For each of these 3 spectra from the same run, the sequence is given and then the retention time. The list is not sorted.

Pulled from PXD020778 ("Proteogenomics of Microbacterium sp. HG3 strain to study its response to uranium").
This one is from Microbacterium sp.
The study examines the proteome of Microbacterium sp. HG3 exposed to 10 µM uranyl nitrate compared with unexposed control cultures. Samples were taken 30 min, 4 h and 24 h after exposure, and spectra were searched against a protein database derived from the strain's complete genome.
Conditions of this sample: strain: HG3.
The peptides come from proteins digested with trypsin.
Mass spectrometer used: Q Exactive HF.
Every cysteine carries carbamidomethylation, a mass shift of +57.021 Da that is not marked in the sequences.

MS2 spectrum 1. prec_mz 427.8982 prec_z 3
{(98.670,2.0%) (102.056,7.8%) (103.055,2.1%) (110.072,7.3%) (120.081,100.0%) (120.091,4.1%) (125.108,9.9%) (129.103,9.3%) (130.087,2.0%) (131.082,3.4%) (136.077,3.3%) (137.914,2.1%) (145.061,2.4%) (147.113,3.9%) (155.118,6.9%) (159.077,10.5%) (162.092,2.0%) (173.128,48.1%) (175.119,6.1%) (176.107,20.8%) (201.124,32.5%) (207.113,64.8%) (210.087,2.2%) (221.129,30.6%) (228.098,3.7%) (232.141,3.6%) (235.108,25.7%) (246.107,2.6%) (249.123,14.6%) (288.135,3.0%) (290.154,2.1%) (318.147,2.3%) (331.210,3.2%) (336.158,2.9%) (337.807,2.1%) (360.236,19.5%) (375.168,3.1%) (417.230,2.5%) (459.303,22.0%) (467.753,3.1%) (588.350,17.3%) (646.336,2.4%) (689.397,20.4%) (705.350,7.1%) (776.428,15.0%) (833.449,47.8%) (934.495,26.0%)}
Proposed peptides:
1) LSFTGSTEVGRK, 99%
Ions assigned: imm(E) at 102.06 | imm(F) at 120.08 | y1-H2O at 129.10 | y1-NH3 at 130.09 | internal-TG-CO at 131.08 | internal-GS at 145.06 | y1 at 147.11 | internal-TG at 159.08 | a2 at 173.13 | b2 at 201.12 | internal-SF-CO at 207.11 | internal-FT-CO at 221.13 | internal-TGS-H2O at 228.10 | internal-SF at 235.11 | internal-TGS at 246.11 | internal-FT at 249.12 | internal-SFT-H2O at 318.15 | internal-SFT at 336.16 | y3 at 360.24 | y8++ at 417.23 | y4 at 459.30 | y9++ at 467.75 | y5 at 588.35 | y6 at 689.40 | y7 at 776.43 | y8 at 833.45 | y9 at 934.50
RT (min): 24.1

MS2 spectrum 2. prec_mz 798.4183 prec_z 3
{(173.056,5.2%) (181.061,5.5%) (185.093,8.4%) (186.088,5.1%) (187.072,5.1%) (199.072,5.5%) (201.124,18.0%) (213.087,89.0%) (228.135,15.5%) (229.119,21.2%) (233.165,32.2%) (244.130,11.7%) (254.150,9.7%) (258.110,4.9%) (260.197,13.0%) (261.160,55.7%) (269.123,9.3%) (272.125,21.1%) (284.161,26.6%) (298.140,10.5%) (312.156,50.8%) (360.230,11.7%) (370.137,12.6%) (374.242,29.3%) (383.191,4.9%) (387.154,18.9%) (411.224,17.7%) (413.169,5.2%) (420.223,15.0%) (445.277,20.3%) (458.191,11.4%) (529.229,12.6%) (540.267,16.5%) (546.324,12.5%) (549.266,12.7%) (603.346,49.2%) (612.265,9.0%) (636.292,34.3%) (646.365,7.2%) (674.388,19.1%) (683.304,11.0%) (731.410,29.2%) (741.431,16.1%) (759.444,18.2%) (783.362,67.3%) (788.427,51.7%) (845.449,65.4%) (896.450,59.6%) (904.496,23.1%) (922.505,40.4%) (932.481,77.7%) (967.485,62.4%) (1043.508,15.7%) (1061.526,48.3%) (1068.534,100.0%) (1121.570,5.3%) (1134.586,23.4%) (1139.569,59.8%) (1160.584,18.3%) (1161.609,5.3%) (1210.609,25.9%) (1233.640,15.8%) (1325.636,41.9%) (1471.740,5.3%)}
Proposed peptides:
1) FLVQGTLYPDVVESGGGAGTANIK, 99%
Ions assigned: internal-PD-CO at 185.09 | internal-QG at 186.09 | internal-VE-CO at 201.12 | internal-PD at 213.09 | internal-VQ at 228.14 | internal-VE at 229.12 | a2 at 233.17 | y2 at 260.20 | b2 at 261.16 | internal-PDV at 312.16 | b3 at 360.23 | y3 at 374.24 | internal-PDVV at 411.22 | y4 at 445.28 | internal-PDVVE at 540.27 | y5 at 546.32 | y6 at 603.35 | b6 at 646.37 | y7 at 674.39 | y8 at 731.41 | b7-H2O at 741.43 | b7 at 759.44 | y9 at 788.43 | y10 at 845.45 | b8-H2O at 904.50 | b8 at 922.51 | y11 at 932.48 | y12-H2O at 1043.51 | y12 at 1061.53 | b10 at 1134.59 | y13 at 1160.58 | b11 at 1233.64 | y16 at 1471.74
Likely interfering peptide: DGVDAATALFSESTGR (2+, m/z 798.88): b2 at 173.06 | b3 at 272.13 | b4 at 387.15 | y4 at 420.22 | b5 at 458.19 | b6 at 529.23 | y5 at 549.27 | y6 at 636.29 | y7 at 783.36 | y8 at 896.45 | y9 at 967.49 | y10 at 1068.53 | y11 at 1139.57 | y12 at 1210.61 | y13 at 1325.64
RT (min): 81.3

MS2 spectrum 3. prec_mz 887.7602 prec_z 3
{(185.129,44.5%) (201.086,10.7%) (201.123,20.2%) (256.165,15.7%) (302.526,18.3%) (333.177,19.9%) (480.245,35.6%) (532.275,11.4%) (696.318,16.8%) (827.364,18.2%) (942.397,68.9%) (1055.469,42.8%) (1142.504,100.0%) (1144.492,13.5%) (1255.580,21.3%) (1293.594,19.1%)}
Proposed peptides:
1) ALAEFLFDDEAALISLDMSEFGEK, 99%
Ions assigned: b2 at 185.13 | internal-AE at 201.09 | internal-IS at 201.12 | b3 at 256.17 | y3 at 333.18 | y4 at 480.25 | b5 at 532.28 | y6 at 696.32 | y7 at 827.36 | y8 at 942.40 | y9 at 1055.47 | y10 at 1142.50 | y11 at 1255.58 | b12 at 1293.59
RT (min): 145.2